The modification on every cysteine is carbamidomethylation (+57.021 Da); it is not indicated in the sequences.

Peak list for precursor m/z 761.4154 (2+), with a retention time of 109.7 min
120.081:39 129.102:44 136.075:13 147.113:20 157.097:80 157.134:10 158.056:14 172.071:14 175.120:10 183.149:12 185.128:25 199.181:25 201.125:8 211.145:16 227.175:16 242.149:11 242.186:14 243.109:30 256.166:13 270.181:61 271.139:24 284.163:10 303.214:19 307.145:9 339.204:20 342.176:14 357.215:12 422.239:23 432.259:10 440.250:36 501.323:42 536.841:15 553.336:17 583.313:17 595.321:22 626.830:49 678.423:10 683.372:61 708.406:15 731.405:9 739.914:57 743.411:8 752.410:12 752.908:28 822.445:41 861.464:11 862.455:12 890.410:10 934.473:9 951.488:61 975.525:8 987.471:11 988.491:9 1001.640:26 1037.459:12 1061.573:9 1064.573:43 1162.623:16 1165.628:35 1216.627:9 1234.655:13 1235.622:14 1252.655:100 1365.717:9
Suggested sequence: (carb)-LISTLENLYERK
Estimated confidence: 99%
Molecular formula: C67H112N18O22
Matched intensity: 58%
Cleavages seen: 11 of 11
Taxon: Homo sapiens
Stretches of unproven order: none
Fragment annotation:
  129.102 a1
  136.075 Y immonium
  147.113 y1
  157.097 b1
  201.125 internal IS
  242.186 a2
  270.181 b2
  303.214 y2
  339.204 b3-H2O
  357.215 b3
  432.259 y3
  440.250 b4-H2O
  553.336 b5-H2O
  583.313 y9++
  595.321 y4
  626.830 y10++
  683.372 y11++
  708.406 y5
  752.410 prec-H2O++
  752.908 prec-NH3++
  822.445 y6
  951.488 y7
  1064.573 y8
  1165.628 y9
  1235.622 y10-NH3
  1252.655 y10

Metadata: The biological source of the sample is Homo sapiens. The protein sample was treated with trypsin for digestion. Ions fragmented via HCD.